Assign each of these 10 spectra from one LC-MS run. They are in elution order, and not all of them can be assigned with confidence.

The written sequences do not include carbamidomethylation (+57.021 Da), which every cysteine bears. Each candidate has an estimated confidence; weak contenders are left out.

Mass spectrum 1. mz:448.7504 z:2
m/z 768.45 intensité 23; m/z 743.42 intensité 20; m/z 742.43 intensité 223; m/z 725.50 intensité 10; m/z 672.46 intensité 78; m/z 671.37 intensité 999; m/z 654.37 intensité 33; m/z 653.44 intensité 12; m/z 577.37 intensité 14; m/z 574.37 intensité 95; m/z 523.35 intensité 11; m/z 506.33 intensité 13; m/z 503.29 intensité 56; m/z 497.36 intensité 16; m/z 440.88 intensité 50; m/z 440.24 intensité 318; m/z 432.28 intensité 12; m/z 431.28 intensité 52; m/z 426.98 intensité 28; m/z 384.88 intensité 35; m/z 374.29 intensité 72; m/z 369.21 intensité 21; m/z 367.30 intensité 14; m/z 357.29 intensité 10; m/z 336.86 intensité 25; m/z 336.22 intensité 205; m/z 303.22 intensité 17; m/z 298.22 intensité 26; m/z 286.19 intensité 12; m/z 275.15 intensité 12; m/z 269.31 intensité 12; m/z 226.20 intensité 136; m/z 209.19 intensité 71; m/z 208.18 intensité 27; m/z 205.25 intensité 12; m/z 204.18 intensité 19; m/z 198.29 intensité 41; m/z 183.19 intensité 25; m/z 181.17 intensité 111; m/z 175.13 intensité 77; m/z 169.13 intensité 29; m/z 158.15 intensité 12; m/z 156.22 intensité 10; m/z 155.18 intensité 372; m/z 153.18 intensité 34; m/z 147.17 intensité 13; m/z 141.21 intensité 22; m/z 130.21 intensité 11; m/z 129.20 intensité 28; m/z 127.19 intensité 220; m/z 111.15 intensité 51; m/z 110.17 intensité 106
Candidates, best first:
1. [+26.0157]-KAPAEAQR (fairly high)
Monoisotopic mass: 895.4876 Da
Interpreted peaks: 175.13: y1 | 303.22: y2 | 374.29: y3 | 503.29: y4 | 574.37: y5 | 671.37: y6 | 336.22: y6^2 | 742.43: y7 | 155.18: b1 | 226.20: b2 | 523.35: b5 | 654.37: y6-17 | 208.18: b2-18 | 209.19: b2-17 | 127.19: a1 | 198.29: a2 | 440.24: p-18^2 | 672.46: y6+i | 743.42: y7+i

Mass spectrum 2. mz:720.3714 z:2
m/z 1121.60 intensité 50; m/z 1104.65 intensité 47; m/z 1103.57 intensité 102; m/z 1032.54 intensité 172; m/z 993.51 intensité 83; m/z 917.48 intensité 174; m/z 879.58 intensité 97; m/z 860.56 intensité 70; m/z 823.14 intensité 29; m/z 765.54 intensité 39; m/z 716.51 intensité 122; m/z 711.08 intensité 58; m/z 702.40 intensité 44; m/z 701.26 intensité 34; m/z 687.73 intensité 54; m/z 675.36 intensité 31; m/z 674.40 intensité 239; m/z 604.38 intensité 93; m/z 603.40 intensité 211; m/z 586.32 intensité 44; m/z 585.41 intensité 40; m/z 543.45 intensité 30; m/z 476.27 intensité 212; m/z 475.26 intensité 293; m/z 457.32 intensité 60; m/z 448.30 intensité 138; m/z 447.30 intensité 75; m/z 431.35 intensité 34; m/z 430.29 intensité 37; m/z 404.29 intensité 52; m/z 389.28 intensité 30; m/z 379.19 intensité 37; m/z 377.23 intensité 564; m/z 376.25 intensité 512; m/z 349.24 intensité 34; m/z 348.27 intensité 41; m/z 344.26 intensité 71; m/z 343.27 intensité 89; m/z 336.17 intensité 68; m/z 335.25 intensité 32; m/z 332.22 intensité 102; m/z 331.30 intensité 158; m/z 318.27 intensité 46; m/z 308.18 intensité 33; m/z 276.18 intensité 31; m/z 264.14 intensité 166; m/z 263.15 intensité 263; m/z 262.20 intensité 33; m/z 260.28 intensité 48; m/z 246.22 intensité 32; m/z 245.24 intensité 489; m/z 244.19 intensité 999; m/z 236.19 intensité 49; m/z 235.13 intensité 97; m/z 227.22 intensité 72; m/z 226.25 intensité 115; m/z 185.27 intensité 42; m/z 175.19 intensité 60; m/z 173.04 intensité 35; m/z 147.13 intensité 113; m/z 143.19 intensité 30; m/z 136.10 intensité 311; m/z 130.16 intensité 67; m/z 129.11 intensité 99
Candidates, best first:
1. LGM[+15.9949]QNYLQSQIK via the M+1 peak (high)
Monoisotopic mass: 1437.7286 Da
Interpreted peaks: 147.13: y1 | 260.28: y2 | 475.26: y4 | 603.40: y5 | 716.51: y6 | 879.58: y7 | 993.51: y8 | 1121.60: y9 | 318.27: b3 | 129.11: y1-18 | 457.32: y4-18 | 585.41: y5-18 | 586.32: y5-17 | 1103.57: y9-18 | 143.19: a2 | 711.08: p-18^2 | 136.10: Y immonium | 604.38: y5+i

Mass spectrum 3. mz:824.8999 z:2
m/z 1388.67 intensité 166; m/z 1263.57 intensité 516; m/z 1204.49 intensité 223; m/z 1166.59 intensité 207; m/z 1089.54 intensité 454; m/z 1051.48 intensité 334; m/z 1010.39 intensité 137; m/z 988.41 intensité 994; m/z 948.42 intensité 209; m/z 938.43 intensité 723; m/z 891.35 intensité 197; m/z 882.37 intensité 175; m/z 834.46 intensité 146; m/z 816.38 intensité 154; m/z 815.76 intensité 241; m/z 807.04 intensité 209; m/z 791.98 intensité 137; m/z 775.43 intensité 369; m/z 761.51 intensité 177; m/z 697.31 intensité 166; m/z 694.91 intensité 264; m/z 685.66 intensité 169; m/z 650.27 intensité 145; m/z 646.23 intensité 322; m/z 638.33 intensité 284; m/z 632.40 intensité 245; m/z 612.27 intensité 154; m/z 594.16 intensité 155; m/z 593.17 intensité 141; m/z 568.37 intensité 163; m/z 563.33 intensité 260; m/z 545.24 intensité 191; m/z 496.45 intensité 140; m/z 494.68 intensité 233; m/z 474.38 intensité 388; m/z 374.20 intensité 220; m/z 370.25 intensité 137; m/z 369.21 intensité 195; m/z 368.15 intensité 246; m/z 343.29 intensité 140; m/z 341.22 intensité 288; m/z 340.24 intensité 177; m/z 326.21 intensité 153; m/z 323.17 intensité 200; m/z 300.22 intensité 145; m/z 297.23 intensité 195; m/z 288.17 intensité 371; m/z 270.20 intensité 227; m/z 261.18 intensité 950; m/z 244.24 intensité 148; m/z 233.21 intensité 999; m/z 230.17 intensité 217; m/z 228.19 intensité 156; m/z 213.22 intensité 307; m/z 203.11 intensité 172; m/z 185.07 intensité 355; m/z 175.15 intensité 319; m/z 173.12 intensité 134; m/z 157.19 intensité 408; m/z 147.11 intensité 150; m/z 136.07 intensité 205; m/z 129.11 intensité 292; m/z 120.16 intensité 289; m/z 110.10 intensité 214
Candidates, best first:
1. FIIADTPGHEQ[+0.9840]YTR (fairly high)
Monoisotopic mass: 1647.7893 Da
Interpreted peaks: 175.15: y1 | 568.37: y4 | 697.31: y5 | 834.46: y6 | 891.35: y7 | 988.41: y8 | 494.68: y8^2 | 1089.54: y9 | 545.24: y9^2 | 1204.49: y10 | 638.33: y11^2 | 1388.67: y12 | 694.91: y12^2 | 261.18: b2 | 374.20: b3 | 157.19: y1-18 | 233.21: a2 | 815.76: p-18^2 | 110.10: H immonium | 136.07: Y immonium

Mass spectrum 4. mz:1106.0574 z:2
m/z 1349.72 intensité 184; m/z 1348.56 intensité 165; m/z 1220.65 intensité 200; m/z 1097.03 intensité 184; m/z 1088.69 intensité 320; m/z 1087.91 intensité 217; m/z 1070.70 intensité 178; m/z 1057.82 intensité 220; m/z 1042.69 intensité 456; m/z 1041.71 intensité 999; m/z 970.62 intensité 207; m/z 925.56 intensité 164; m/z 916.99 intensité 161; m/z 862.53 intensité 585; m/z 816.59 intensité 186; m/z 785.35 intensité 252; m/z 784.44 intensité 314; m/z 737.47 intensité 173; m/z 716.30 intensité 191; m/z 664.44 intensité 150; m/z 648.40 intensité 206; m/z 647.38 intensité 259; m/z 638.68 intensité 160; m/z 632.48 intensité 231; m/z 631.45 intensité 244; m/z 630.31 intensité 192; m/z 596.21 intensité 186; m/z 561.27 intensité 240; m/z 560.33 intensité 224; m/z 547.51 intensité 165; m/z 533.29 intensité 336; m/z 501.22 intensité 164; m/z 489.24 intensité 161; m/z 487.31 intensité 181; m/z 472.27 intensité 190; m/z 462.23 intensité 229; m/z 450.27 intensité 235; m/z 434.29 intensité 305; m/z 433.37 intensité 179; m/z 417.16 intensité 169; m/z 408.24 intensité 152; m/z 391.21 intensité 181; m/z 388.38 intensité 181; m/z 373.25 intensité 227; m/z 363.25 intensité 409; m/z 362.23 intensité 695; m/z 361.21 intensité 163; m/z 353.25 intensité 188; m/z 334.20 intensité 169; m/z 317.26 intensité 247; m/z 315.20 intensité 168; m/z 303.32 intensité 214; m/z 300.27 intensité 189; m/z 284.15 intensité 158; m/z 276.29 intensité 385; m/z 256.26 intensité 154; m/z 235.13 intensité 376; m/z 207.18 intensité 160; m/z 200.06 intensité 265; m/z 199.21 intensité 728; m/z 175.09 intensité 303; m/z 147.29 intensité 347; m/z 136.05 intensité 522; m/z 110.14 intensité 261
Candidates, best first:
1. VVYAQSTLGAYSSVHNVTADK via the M+1 peak (high)
Monoisotopic mass: 2209.1015 Da
Interpreted peaks: 147.29: y1 | 434.29: y4 | 533.29: y5 | 647.38: y6 | 784.44: y7 | 970.62: y9 | 1220.65: y11 | 1348.56: y13 | 199.21: b2 | 362.23: b3 | 433.37: b4 | 561.27: b5 | 648.40: b6 | 862.53: b8 | 315.20: y3-18 | 417.16: y4-17 | 631.45: b6-17 | 334.20: a3 | 630.31: y6-17 or b6-18 | 110.14: H immonium | 136.05: Y immonium

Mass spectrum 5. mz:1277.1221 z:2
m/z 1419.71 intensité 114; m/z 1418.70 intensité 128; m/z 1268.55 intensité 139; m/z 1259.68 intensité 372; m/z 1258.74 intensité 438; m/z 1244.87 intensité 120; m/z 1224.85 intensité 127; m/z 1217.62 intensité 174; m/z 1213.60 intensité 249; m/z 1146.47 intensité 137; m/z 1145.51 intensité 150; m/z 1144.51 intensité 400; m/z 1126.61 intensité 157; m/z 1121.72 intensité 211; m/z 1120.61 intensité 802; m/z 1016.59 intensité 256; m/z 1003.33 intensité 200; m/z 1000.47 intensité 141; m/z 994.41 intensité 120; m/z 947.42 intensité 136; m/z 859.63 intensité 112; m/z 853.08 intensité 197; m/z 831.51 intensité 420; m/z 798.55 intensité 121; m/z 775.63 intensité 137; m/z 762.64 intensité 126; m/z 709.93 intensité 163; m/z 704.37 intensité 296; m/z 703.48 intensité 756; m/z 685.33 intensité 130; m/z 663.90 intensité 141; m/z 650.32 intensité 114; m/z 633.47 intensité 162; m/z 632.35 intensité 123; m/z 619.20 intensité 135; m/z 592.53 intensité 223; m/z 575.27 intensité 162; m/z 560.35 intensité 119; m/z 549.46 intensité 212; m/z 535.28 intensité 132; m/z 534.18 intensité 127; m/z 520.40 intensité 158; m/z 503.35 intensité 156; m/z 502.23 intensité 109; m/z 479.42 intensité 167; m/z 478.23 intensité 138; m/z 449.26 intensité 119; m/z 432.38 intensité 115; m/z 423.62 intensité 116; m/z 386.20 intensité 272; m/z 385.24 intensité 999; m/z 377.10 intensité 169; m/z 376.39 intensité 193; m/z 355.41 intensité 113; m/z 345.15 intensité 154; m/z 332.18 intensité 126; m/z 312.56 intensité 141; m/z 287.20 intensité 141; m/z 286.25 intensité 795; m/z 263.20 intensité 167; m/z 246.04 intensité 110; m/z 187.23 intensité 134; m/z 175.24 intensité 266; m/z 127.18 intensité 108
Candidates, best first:
1. VWVYITGVTDHHQNAQPQTMAR via the M+1 peak (fairly high)
Monoisotopic mass: 2551.2390 Da
Interpreted peaks: 175.24: y1 | 478.23: y4 | 703.48: y6 | 831.51: y7 | 1016.59: y9 | 1144.51: y10 | 1418.70: y12 | 709.93: y12^2 | 1003.33: y18^2 | 286.25: b2 | 385.24: b3 | 762.64: b6 | 1126.61: y10-18 | 520.40: a4 | 633.47: a5 | 386.20: b3+i | 704.37: y6+i | 1145.51: y10+i | 1419.71: y12+i

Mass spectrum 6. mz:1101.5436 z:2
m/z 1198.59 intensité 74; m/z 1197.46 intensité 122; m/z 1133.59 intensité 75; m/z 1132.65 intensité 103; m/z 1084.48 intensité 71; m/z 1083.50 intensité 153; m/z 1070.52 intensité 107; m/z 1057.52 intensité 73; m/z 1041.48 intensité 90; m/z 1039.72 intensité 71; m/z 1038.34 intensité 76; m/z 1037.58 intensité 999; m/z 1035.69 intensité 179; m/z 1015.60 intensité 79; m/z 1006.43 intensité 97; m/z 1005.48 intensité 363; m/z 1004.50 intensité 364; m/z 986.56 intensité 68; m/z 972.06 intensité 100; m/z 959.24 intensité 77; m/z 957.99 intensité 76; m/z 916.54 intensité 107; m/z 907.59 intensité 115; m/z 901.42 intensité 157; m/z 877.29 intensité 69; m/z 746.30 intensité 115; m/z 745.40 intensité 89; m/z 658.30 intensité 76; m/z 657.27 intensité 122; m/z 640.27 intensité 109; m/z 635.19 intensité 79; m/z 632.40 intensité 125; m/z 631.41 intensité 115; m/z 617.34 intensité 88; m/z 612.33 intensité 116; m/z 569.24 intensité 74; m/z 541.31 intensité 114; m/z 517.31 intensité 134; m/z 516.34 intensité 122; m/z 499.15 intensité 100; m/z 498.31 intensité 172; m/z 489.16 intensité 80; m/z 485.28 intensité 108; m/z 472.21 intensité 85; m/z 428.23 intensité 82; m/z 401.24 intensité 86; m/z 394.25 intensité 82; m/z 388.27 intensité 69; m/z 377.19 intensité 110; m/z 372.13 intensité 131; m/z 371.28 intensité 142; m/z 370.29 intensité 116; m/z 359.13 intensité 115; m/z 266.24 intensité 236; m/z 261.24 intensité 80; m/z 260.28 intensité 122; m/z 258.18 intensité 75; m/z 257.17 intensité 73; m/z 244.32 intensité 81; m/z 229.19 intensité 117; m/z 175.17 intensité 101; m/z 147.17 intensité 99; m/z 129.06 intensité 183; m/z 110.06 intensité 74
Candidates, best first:
1. GDIDANAFQ[+0.9840]HKPYLDQQIK (low)
2. GDIDANAFQ[+0.9840]HKPYLDQQLK (very low)
3. GDIDAN[+0.9840]AFQHKPYLDQQLK (very low)
Interpreted peaks under the best match: 147.17: y1 | 260.28: y2 | 388.27: y3 | 516.34: y4 | 631.41: y5 | 907.59: y7 | 1004.50: y8 | 1132.65: y9 | 901.42: y15^2 | 959.24: y16^2 | 1015.60: y17^2 | 401.24: b4 | 472.21: b5 | 657.27: b7 | 1070.52: b10 | 1198.59: b11 | 972.06: b17^2 | 129.06: y1-18 | 370.29: y3-18 | 371.28: y3-17 | 498.31: y4-18 | 986.56: y8-18 | 569.24: b6-17 | 640.27: b7-17 | 258.18: a3 | 110.06: H immonium | 1133.59: y9+i

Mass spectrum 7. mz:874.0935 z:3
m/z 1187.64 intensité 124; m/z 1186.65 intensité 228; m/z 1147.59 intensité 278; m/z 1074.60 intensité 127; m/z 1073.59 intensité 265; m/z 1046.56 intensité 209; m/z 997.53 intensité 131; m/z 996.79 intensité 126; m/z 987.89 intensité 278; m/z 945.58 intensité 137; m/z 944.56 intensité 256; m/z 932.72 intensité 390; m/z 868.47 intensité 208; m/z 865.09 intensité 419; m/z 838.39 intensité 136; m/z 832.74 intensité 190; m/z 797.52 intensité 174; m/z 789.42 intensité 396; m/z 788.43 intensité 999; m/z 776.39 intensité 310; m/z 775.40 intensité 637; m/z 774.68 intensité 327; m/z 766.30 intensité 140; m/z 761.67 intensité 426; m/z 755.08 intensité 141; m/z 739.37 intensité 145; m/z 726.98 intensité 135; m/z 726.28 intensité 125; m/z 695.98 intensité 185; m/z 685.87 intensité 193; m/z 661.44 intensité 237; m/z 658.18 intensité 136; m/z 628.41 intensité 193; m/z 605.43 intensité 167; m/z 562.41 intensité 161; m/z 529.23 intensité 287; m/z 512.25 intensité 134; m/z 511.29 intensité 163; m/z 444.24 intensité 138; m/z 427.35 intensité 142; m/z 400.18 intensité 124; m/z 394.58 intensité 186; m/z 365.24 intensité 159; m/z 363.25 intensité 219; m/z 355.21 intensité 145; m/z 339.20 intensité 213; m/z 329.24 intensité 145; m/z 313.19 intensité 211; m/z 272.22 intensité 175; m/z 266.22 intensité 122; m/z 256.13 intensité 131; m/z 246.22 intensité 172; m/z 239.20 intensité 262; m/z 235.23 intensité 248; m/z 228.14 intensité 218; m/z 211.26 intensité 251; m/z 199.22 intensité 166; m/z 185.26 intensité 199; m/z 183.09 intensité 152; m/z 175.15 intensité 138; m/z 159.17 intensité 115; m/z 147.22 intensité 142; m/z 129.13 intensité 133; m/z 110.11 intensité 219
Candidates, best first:
1. QVPGFELNGNTGDLTATQDCVINR via the M+1 peak (low)
Interpreted peaks: 175.15: y1 | 661.44: y5 | 228.14: b2 | 529.23: b5 | 658.18: b6 | 272.22: y2-17 | 365.24: b4-17 | 511.29: b5-18

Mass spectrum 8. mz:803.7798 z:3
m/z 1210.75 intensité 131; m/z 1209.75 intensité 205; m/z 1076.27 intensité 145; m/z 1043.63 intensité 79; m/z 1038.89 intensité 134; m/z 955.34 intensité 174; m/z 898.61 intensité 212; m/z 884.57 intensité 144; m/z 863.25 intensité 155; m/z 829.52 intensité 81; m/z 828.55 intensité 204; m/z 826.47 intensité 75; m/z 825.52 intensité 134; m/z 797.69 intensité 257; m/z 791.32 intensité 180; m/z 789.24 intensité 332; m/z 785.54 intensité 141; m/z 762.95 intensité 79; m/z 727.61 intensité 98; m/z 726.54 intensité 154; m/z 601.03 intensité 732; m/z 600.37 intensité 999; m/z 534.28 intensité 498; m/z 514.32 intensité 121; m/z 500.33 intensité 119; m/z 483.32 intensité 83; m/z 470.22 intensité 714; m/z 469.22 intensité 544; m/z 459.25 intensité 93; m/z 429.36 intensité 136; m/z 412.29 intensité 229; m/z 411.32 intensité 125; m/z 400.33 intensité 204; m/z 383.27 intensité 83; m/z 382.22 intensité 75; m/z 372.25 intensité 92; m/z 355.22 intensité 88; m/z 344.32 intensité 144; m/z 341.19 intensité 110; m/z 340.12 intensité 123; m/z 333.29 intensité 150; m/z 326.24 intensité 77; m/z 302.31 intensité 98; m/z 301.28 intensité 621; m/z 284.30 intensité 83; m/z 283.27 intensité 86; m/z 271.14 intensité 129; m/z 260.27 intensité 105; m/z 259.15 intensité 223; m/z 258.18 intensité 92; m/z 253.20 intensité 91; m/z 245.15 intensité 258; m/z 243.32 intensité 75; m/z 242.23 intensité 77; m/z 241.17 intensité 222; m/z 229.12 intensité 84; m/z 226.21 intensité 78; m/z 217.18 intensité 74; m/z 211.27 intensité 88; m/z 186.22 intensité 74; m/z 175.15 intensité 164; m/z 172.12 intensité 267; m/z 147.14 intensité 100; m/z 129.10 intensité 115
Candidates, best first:
1. TRLEIATVPLDSGARPVLGEASR via the M+1 peak (high)
Monoisotopic mass: 2407.3183 Da
Interpreted peaks: 175.15: y1 | 333.29: y3 | 828.55: y8 | 600.37: y12^2 | 762.95: y15^2 | 863.25: y17^2 | 898.61: y18^2 | 955.34: y19^2 | 1076.27: y21^2 | 258.18: b2 | 186.22: b3^2 | 500.33: b4 | 785.54: b7 | 884.57: b8 | 1209.75: b11 | 791.32: b15^2 | 1038.89: b20^2 | 245.15: y2-17 | 241.17: b2-17 | 483.32: b4-17 | 797.69: p-18^3 | 829.52: y8+i | 1210.75: b11+i

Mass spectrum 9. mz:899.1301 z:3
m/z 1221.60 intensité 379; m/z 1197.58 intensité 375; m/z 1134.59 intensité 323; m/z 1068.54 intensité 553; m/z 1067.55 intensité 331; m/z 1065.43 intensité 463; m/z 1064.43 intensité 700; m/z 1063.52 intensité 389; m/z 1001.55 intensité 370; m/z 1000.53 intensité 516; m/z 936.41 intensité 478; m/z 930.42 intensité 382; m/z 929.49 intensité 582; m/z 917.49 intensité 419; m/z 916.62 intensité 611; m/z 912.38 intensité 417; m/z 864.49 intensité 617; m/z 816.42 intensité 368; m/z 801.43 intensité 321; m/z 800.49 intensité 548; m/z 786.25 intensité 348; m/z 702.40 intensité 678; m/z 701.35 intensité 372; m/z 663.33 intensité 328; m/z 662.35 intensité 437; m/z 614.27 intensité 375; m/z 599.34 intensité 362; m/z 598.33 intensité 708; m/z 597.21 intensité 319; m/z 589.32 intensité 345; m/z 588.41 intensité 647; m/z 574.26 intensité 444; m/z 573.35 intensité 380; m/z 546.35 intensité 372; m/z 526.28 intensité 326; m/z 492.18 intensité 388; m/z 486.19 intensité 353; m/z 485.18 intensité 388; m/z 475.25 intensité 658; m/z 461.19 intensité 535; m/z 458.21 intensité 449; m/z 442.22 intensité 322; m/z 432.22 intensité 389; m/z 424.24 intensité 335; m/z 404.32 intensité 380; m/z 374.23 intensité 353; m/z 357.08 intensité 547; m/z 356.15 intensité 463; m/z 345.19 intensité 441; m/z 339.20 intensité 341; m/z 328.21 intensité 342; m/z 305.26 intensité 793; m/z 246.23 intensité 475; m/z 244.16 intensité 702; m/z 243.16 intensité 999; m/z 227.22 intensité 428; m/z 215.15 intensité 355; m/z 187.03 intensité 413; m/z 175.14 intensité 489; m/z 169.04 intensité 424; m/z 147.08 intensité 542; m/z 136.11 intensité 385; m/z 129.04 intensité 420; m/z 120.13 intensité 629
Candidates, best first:
1. M[+15.9949]GQQLQNLSTQDLSAFSQIIAVSAK via the M+1 peak (high)
Monoisotopic mass: 2693.3694 Da
Interpreted peaks: 147.08: y1 | 305.26: y3 | 404.32: y4 | 475.25: y5 | 588.41: y6 | 701.35: y7 | 916.62: y9 | 1063.52: y10 | 1134.59: y11 | 461.19: b4 | 574.26: b5 | 702.40: b6 | 929.49: b8 | 816.42: b7 or b15^2 | 120.13: F immonium | 917.49: y9+i | 930.42: b8+i

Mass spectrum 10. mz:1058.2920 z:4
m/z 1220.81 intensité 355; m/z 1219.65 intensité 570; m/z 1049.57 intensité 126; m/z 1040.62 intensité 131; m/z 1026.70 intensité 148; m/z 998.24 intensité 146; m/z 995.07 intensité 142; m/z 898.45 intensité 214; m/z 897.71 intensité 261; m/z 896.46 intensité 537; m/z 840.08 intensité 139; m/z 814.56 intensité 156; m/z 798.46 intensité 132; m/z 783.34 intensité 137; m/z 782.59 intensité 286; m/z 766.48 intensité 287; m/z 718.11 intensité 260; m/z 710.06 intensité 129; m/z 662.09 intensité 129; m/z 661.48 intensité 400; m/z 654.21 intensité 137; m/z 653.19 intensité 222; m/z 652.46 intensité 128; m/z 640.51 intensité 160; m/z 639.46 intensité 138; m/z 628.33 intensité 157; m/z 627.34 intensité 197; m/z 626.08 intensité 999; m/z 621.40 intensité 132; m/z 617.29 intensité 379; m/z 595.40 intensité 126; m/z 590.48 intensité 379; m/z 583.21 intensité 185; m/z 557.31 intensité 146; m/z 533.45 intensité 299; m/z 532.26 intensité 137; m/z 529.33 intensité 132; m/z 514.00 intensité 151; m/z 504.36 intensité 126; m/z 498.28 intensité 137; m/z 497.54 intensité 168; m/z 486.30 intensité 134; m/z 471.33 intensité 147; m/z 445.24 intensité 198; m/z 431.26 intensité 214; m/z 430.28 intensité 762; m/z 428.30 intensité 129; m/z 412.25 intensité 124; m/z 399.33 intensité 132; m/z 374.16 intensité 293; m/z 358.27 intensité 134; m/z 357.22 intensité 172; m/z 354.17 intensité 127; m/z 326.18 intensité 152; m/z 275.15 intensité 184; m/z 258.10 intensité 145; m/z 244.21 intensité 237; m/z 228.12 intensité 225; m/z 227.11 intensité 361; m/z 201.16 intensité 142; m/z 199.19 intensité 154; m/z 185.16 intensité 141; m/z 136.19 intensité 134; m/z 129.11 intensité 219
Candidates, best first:
1. HHQTYVNNANAALENLPEFASLPVEELITKLDQVPADK via the M+1 peak (very low)
2. HHQTYVNN[+0.9840]ANAALENLPEFASLPVEELITKLDQVPADK (very low)
3. HHQTYVNNANAALEN[+0.9840]LPEFASLPVEELITKLDQVPADK (very low)
4. HHQTYVN[+0.9840]NANAALENLPEFASLPVEELITKLDQVPADK (very low)
Interpreted peaks under the best match: 430.28: y4 | 529.33: y5 | 998.24: y18^2 | 275.15: b2 | 504.36: b4 | 766.48: b6 | 533.45: b9^2 | 590.48: b10^2 | 626.08: b11^2 | 661.48: b12^2 | 718.11: b13^2 | 782.59: b14^2 | 244.21: y2-18 | 412.25: y4-18 | 486.30: b4-18 | 129.11: y1-18 or b2-18^2 | 639.46: y6-18 or a5 | 136.19: Y immonium | 431.26: y4+i

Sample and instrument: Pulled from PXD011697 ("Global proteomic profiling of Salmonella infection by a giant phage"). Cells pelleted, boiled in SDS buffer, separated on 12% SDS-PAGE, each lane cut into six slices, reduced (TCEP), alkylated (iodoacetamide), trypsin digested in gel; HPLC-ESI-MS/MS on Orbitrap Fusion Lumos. Conditions of this sample: organism: Salmonella enterica serovar Typhimurium; material: cells; medium: M9CA medium with glucose. Proteolytic enzyme: trypsin. Spectrometer: Orbitrap Fusion Lumos. MS2 resolution: low (0.5 m/z tolerance).